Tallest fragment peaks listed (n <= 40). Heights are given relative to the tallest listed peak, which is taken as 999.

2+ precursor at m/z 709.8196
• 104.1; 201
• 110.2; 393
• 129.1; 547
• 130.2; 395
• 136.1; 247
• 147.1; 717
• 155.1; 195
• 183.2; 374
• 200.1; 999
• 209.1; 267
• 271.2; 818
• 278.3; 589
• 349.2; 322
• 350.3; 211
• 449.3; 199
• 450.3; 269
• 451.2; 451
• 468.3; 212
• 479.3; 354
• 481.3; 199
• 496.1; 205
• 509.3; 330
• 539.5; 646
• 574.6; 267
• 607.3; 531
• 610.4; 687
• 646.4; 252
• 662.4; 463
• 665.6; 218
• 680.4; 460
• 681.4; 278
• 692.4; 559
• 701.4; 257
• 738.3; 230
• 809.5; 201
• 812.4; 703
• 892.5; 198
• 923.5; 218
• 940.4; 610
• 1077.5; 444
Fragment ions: 104.1 -> M immonium, 110.2 -> H immonium, 129.1 -> y1-H2O, 147.1 -> y1, 183.2 -> b2-NH3, 200.1 -> b2, 271.2 -> b3, 278.3 -> y2, 349.2 -> y3, 479.3 -> b5, 509.3 -> y4, 539.5 -> y9++, 607.3 -> b6, 610.4 -> y5, 681.4 -> y6, 738.3 -> b7, 809.5 -> b8, 812.4 -> y7, 892.5 -> b9-H2O, 923.5 -> y8-NH3, 940.4 -> y8, 1077.5 -> y9
First choice: AQAAHQMATC[Carbamidomethyl]AMK (prob. 99%)
Elemental formula: C56H95N19O18S3; Mass error: -1.3 ppm; Bonds covered: 11 of 12; Measured neutral mass: 1417.625 Da; Order not fixed by the main ion series: A1-Q2

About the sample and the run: Recorded for this sample: organism: Salmonella enterica serovar Typhimurium; material: cells; medium: M9CA medium with glucose. Proteins were proteolysed with trypsin. Source instrument: Orbitrap Fusion Lumos. The fragment scans are low resolution (about ±0.5 m/z).